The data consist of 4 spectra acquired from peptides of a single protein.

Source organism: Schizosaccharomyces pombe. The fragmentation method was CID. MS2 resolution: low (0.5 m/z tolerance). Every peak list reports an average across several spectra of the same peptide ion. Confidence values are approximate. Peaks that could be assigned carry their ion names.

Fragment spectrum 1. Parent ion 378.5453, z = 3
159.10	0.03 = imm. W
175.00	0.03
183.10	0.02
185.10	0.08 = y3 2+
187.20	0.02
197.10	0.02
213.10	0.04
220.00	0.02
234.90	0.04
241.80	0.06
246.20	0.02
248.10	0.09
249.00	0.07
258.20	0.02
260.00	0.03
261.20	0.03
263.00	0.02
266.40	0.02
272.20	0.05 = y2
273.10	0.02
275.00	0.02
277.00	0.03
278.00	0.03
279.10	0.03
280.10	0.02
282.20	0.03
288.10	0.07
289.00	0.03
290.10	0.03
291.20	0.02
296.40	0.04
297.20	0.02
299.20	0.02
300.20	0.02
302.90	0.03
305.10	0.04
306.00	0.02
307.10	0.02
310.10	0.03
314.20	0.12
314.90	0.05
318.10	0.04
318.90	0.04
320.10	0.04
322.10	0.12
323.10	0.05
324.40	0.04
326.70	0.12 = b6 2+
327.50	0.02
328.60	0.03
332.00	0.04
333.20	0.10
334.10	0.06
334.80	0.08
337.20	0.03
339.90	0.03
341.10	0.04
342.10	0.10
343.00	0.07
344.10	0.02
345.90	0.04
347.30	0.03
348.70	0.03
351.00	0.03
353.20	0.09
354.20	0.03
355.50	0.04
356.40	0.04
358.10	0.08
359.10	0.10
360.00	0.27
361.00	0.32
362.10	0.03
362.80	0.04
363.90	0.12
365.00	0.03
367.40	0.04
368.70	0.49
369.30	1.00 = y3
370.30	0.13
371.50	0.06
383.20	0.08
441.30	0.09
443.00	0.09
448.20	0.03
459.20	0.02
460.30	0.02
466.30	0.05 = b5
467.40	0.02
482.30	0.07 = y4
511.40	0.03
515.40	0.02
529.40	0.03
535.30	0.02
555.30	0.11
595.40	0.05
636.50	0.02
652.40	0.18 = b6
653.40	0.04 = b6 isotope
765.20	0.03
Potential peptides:
1. HLGSAWLPPR [99%]

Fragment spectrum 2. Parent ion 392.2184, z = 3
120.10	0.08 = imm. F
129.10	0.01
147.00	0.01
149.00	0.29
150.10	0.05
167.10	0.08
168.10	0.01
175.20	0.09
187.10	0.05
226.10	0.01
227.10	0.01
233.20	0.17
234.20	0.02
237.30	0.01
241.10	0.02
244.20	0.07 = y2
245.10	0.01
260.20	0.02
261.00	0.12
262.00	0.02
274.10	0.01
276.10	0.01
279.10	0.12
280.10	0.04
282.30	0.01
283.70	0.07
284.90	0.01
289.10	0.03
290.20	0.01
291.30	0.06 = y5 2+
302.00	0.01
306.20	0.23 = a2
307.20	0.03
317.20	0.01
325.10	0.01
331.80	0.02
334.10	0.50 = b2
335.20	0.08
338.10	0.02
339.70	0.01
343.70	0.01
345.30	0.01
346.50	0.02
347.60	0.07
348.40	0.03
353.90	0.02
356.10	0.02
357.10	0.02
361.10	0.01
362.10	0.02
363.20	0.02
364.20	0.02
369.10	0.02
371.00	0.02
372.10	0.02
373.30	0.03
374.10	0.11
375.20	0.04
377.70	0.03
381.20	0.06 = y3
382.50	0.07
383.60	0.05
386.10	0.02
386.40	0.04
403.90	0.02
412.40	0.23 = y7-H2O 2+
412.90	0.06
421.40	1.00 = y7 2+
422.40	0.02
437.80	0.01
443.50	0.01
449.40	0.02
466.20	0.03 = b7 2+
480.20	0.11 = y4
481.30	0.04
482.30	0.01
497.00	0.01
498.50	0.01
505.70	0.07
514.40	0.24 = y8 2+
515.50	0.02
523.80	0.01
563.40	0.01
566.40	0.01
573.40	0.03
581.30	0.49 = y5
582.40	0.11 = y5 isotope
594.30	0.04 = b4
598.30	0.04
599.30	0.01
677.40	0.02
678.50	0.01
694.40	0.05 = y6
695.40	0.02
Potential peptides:
1. FWFITVHPK [99%]

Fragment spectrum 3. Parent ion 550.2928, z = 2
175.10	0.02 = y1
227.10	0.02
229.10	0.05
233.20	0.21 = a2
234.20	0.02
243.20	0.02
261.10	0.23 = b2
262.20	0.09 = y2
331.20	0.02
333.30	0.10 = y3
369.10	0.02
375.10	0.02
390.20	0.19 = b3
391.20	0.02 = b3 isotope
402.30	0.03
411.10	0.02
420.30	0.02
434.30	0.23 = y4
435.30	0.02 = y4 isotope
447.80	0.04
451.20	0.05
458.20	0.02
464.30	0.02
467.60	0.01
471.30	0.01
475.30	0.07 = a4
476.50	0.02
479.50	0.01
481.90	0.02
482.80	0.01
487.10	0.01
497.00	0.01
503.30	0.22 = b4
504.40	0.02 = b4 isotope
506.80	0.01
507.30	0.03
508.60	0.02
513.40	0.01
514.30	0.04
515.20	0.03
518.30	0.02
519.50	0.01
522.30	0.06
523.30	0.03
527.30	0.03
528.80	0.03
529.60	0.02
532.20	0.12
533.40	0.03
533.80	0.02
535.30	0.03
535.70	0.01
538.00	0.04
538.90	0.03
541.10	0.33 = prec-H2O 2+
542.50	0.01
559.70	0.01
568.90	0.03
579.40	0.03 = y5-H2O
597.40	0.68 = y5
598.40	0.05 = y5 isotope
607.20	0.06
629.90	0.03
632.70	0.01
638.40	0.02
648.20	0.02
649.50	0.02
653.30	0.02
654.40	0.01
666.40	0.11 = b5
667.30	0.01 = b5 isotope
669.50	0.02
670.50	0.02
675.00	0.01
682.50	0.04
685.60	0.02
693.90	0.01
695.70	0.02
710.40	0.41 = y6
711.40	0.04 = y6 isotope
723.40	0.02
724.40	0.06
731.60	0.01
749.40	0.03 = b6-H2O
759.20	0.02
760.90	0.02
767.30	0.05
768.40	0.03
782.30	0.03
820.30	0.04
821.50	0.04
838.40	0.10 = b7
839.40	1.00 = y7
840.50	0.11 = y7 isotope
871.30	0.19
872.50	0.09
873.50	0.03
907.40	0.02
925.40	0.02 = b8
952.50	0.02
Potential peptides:
1. FLEIYTASR [99%]

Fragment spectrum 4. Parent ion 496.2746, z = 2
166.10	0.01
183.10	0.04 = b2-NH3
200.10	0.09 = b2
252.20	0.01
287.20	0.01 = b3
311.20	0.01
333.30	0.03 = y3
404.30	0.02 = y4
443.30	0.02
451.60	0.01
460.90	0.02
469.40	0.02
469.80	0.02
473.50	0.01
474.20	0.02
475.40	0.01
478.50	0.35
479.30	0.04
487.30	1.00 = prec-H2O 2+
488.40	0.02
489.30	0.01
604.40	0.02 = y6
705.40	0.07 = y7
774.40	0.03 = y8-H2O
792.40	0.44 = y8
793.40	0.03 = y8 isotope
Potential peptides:
1. AQSTTVASVK [99%]

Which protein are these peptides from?
Putative coatomer subunit alpha (SPBPJ4664.04, Q96WV5).

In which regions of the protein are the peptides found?
FWFITVHPK (301-309), AQSTTVASVK (357-366), HLGSAWLPPR (367-376), FLEIYTASR (948-956).

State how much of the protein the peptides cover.
3% of the protein: 38 of 1207 residues.